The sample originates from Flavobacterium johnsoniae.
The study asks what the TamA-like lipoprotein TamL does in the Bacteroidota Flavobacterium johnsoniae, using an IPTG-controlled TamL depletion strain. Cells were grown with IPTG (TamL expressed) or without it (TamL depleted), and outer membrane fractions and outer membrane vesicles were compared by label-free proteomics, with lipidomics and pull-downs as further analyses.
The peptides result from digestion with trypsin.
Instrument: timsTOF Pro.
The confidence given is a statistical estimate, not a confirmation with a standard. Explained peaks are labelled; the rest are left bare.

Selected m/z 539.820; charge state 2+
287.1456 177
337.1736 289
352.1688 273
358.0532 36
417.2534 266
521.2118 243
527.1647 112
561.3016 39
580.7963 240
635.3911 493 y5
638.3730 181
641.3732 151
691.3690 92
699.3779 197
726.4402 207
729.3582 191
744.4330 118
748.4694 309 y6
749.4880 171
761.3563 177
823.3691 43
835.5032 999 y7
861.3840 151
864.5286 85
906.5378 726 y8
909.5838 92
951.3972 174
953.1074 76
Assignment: TAASIFLISR, probability 90%
Modifications: none; Elemental formula: C49H83N13O14; Backbone bonds with an ion: 4 of 9; Stretches of unproven order: T1-A2, F6-R10